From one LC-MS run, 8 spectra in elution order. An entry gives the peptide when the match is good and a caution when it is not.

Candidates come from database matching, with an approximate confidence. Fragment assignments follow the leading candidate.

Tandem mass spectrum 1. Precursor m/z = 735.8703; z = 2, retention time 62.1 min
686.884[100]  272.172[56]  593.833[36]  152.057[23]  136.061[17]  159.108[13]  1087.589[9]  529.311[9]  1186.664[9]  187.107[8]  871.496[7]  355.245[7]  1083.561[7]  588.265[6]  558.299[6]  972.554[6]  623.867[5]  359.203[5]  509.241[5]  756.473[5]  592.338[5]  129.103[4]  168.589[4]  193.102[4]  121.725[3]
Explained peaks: 686.88 parent-H3PO4++ | 272.17 y_2 | 593.83 y_10-H3PO4++ | 1087.59 y_9-H3PO4 | 529.31 y_4 | 1186.66 y_10-H3PO4 | 187.11 b_2 | 871.50 y_7 | 972.55 b_9-H3PO4 | 756.47 y_6
Best candidate: SVVS(+79.97)FDKVKEPR - 99%
Theoretical neutral mass: 1469.7279 Da
Precursor mass error: -1.3 ppm
Intensity explained: 68%
Backbone bonds with an ion: 5 of 11
Measured neutral mass: 1469.726 Da

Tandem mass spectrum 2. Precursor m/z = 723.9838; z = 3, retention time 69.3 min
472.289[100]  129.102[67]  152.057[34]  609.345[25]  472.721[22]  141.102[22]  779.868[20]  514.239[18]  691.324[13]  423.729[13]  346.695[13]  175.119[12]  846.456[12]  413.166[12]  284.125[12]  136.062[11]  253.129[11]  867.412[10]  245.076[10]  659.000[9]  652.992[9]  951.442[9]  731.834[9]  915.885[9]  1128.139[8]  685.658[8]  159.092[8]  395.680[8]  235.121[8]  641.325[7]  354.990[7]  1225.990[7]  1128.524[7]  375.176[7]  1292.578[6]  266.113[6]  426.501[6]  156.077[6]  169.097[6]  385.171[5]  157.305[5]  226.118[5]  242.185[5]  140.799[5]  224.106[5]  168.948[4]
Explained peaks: 472.29 y_4 | 472.72 y_8++ | 514.24 b_9-H2O++ | 691.32 parent-H3PO4+++ | 423.73 y_8-H3PO4++ | 346.70 y_6-H3PO4++ | 175.12 y_1 | 846.46 y_8-H3PO4 | 915.89 y_16-H3PO4++ | 159.09 W immonium | 395.68 y_6++ | 1128.52 b_10-H3PO4 | 242.19 b_2
Best candidate: KLSSWDQAET(+79.97)PGHT(+79.97)PSLR - 85%
Theoretical neutral mass: 2168.9293 Da
Precursor mass error: +0.1 ppm
Intensity explained: 39%
Backbone bonds with an ion: 5 of 17
Measured neutral mass: 2168.930 Da

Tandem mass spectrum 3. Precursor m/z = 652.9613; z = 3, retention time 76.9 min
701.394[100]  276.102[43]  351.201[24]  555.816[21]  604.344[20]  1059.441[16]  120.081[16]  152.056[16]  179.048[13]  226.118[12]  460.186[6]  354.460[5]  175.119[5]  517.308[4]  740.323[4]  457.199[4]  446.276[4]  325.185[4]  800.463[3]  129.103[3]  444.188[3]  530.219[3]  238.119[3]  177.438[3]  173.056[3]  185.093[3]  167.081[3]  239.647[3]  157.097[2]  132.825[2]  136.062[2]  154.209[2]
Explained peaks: 701.39 y_7 | 351.20 y_7++ | 604.34 y_6 | 1059.44 b_11-H3PO4 | 120.08 F immonium | 175.12 y_1 | 517.31 y_5 | 740.32 b_8-H3PO4 | 457.20 b_5-H3PO4 | 446.28 y_4 | 800.46 y_8 | 530.22 b_11-H3PO4++ | 173.06 int DG | 185.09 int PS | 167.08 int PS-H2O | 157.10 int PS-CO
Best candidate: SDKGS(+79.97)PGEDGFVPSALGTR - 75%; or S(+79.97)DKGSPGEDGFVPSALGTR - 10%
The site of the modification is ambiguous.
Measured neutral mass: 1955.862 Da

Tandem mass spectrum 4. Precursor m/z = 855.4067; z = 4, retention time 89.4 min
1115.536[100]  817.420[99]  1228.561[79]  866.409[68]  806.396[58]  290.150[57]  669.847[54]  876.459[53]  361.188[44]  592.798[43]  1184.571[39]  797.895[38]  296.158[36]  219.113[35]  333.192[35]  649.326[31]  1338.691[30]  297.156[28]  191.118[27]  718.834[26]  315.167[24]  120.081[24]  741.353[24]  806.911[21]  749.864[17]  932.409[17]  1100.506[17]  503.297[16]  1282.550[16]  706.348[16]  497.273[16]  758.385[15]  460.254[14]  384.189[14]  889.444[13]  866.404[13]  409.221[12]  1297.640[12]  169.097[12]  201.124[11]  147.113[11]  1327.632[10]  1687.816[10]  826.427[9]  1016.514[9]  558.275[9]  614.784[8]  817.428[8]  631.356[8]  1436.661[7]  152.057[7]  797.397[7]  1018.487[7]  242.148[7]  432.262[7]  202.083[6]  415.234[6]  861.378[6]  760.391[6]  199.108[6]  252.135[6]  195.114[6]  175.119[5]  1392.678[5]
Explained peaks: 817.42 y_16-H3PO4++ | 866.41 y_16++ | 290.15 b_3 | 669.85 y_13-H3PO4++ | 876.46 y_7 | 361.19 b_4 | 296.16 int PPT | 219.11 b_2 | 333.19 a_4 | 1338.69 y_13-H3PO4 | 297.16 int PAQ | 191.12 a_2 | 718.83 y_13++ | 120.08 F immonium | 460.25 b_5 | 409.22 y_3 | 169.10 int AP | 201.12 int LS | 1687.82 b_17 | 1016.51 y_9-H3PO4 | 1436.66 y_13 | 242.15 int QL | 432.26 a_5 | 199.11 int PT | 252.14 int PGP | 195.11 int PP | 175.12 y_1
Best candidate: AFAAVPTSHPPEDAPAQPPTPGPAAS(+79.97)PEQLSFR - 90%
Theoretical neutral mass: 3417.6031 Da
Precursor mass error: -1.6 ppm
Intensity explained: 49%
Backbone bonds with an ion: 9 of 32
Measured neutral mass: 3417.598 Da

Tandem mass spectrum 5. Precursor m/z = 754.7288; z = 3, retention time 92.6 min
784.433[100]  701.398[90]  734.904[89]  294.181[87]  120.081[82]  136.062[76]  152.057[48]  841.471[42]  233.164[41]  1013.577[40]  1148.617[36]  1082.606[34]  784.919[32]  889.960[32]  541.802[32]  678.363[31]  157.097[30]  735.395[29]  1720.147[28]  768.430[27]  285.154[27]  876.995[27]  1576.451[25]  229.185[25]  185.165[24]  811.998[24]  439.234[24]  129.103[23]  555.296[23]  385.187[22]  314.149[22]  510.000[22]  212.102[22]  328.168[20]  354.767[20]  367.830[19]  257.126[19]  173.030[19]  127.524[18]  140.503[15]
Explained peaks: 784.43 y_14-H3PO4++ | 701.40 y_6 | 734.90 y_13-H3PO4++ | 294.18 y_2 | 120.08 F immonium | 1013.58 y_9 | 1082.61 b_10 | 889.96 y_15++ | 541.80 y_10-H3PO4++ | 678.36 y_12-H3PO4++ | 157.10 b_2 | 285.15 b_3 | 129.10 a_2 | 555.30 int PNPVF | 212.10 int PN | 257.13 int QQ
Best candidate: VGQQAIVLC(+57.02)IS(+79.97)PSKPNPVFK - 99%
Theoretical neutral mass: 2261.1643 Da
Precursor mass error: +0.1 ppm
Intensity explained: 53%
Backbone bonds with an ion: 7 of 19
Measured neutral mass: 2261.165 Da

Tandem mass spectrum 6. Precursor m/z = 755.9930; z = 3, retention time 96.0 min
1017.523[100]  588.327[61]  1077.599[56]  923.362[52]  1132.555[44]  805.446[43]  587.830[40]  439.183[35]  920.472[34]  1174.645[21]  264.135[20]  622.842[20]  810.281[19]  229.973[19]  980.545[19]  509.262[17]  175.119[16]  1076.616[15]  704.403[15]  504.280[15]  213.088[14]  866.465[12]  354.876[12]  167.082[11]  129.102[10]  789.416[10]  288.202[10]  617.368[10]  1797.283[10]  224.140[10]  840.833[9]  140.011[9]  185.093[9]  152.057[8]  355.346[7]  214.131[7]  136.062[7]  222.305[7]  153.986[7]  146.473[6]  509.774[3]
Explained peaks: 1017.52 y_9 | 923.36 b_9-H3PO4 | 1132.56 y_10 | 805.45 y_7 | 920.47 y_8 | 810.28 b_8-H3PO4 | 509.26 y_9++ | 175.12 y_1 | 704.40 y_6 | 504.28 y_4 | 213.09 int DP | 288.20 y_2 | 617.37 y_5 | 185.09 int DP-CO | 214.13 b_2
Best candidate: RGS(+79.97)GDTSS(+79.97)LIDPDTSLSELR - 20%; or RGS(+79.97)GDTS(+79.97)SLIDPDTSLSELR - 20%; or RGSGDT(+79.97)SS(+79.97)LIDPDTSLSELR - 15%; or RGSGDT(+79.97)S(+79.97)SLIDPDTSLSELR - 15%
The site of the modification is ambiguous.
Measured neutral mass: 2264.957 Da

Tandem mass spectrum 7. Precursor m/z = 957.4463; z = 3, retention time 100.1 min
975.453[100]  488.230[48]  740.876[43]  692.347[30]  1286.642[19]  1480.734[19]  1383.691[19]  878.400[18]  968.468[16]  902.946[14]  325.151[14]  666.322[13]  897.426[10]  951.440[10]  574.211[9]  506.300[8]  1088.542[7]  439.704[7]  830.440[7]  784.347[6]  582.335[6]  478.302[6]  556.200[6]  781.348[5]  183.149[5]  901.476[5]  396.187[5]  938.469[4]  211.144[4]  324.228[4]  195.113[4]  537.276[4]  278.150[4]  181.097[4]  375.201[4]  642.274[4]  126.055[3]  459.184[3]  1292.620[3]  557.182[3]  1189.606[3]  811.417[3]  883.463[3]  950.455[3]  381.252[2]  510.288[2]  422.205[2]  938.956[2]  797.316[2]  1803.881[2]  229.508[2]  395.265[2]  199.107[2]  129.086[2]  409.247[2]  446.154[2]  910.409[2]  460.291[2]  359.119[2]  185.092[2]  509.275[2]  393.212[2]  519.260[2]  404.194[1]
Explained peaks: 975.45 y_9 | 488.23 y_9++ | 740.88 y_14++ | 692.35 y_13++ | 1286.64 y_12 | 1480.73 y_14 | 1383.69 y_13 | 878.40 y_8 | 968.47 b_10 | 902.95 y_18-H3PO4++ | 325.15 y_6-NH3++ | 666.32 y_6 | 897.43 b_9 | 951.44 parent-H2O+++ | 574.21 b_6 | 506.30 int PPPTI | 1088.54 y_10 | 439.70 y_8++ | 784.35 b_8 | 556.20 b_6-H2O | 781.35 y_7 | 183.15 int PI-CO | 938.47 y_19-H3PO4++ | 211.14 int PI | 324.23 int PIL | 195.11 int PP | 537.28 y_5 | 181.10 int TP-H2O | 459.18 b_5 | 1292.62 b_14-H3PO4 | 557.18 b_6-NH3 | 950.46 b_10-H2O | 395.27 int PILA | 199.11 int TP | 409.25 int PPTI | 446.15 int SNED | 359.12 int NED | 393.21 int TPPP
Best candidate: AGSNEDPILAPS(+79.97)GTPPPTIPPDETFGGR - 65%; or AGSNEDPILAPSGT(+79.97)PPPTIPPDETFGGR - 35%
The site of the modification is ambiguous.
Measured neutral mass: 2869.317 Da

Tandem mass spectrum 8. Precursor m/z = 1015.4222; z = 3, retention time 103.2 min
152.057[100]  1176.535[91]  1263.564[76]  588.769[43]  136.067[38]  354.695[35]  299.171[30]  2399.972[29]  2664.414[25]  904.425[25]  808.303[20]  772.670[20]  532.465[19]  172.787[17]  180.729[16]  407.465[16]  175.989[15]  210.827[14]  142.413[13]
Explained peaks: 1176.54 y_10 | 1263.56 y_11 | 588.77 y_10++ | 299.17 b_3
Best candidate: GIQYIDLS(+79.97)S(+79.97)DSEDVVSPNC(+57.02)SNTVQEK - 15%; or GIQYIDLS(+79.97)SDS(+79.97)EDVVSPNC(+57.02)SNTVQEK - 15%; or GIQYIDLSS(+79.97)DS(+79.97)EDVVSPNC(+57.02)SNTVQEK - 10%; or GIQY(+79.97)IDLS(+79.97)SDSEDVVSPNC(+57.02)SNTVQEK - 5%
The site of the modification is ambiguous.
Measured neutral mass: 3043.245 Da

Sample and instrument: The biological source of the sample is Homo sapiens. Digested with trypsin. Mass spectrometer used: Q Exactive.